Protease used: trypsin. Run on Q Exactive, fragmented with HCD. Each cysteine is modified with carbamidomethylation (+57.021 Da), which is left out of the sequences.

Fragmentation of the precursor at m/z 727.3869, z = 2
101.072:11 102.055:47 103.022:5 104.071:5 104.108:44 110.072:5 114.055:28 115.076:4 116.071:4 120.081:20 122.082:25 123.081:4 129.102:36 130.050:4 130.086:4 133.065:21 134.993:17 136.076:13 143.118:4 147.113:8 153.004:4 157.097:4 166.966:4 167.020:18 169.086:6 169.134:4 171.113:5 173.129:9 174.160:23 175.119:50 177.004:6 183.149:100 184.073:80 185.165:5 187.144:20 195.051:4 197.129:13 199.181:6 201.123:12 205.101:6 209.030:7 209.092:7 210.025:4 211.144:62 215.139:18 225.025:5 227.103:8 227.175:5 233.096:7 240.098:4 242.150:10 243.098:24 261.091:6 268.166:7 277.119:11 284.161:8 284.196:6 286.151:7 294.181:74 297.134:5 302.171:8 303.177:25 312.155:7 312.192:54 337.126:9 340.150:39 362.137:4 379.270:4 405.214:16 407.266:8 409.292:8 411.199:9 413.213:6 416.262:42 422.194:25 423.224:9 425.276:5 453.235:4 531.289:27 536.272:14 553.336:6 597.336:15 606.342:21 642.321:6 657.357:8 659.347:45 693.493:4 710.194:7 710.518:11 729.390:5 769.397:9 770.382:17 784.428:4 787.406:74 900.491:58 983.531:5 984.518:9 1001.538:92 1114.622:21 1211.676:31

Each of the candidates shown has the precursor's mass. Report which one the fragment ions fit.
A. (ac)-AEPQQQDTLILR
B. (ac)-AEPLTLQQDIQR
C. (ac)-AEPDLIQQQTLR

B = (ac)-AEPLTLQQDIQR. Ion matches (b and y): 7 for A, 15 for B and 7 for C.

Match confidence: 0.99
Annotated peaks: y1 175.119, y2 303.177, y3 416.262, y4 531.289, y5 659.347, y6 787.406, y7 900.491, y8 1001.538, y9 1114.622, y10 1211.676, y10²⁺ 606.342, b1 114.055, b2 243.098, b3 340.150, b4 453.235, y2-NH3 286.151, y5-NH3 642.321, y6-H2O 769.397, y6-NH3 770.382, y8-H2O 983.531, y8-NH3 984.518, y10-H2O²⁺ 597.336, b5-H2O 536.272, a3 312.155, int PLT-H2O 294.181, int PLT 312.192, int PLTL 425.276, int PLTLQ 553.336, Imm-Q 101.072, Imm-E 102.055